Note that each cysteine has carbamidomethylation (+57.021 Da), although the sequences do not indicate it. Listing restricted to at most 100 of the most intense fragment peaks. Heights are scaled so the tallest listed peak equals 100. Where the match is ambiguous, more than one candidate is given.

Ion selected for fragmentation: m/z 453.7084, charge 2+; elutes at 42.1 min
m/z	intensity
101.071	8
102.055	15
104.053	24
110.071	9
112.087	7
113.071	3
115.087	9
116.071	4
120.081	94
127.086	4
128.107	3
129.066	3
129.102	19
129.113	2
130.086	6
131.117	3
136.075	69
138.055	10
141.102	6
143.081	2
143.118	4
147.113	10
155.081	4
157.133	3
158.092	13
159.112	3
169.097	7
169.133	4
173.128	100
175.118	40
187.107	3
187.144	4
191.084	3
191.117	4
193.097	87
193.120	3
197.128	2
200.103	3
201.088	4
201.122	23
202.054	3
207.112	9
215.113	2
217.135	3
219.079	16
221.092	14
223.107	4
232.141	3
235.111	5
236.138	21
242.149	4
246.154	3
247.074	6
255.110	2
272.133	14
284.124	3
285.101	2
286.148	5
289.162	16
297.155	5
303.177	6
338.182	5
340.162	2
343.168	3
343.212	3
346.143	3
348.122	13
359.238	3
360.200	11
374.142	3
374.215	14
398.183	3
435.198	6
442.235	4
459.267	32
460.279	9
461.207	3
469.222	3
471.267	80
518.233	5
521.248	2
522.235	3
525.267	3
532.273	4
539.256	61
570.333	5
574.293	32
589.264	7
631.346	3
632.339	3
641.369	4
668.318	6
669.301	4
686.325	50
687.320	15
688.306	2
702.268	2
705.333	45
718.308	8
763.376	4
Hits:
- GYFSYGGR [95%]
Elemental formula: C42H55N11O12 | Theoretical neutral mass: 905.4032 Da | Share of listed intensity explained: 40% | Bonds covered: 5 of 7 | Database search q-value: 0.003 | Species: Cupriavidus metallidurans | Residues the ladder does not order: G1-Y2, S4-Y5
Fragment ions: 175.118 [y1]; 232.141 [y2]; 289.162 [y3]; 539.256 [y5]; 686.325 [y6]; 221.092 [b2]; 158.092 [y1-NH3]; 215.113 [y2-NH3]; 272.133 [y3-NH3]; 435.198 [y4-NH3]; 521.248 [y5-H2O]; 522.235 [y5-NH3]; 668.318 [y6-H2O]; 669.301 [y6-NH3]; 193.097 [a2]; 340.162 [a3]; 112.087 [immonium R-NH3]; 120.081 [immonium F]; 129.113 [immonium R]; 136.075 [immonium Y]

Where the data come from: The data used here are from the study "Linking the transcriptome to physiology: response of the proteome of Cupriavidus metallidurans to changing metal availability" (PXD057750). Organism of origin: Cupriavidus metallidurans CH34. Conditions of this sample: medium: Tris-buffered mineral salt medium with sodium gluconate. Proteins were cut into peptides with trypsin. Fragmentation: HCD; instrument: Orbitrap Exploris 480.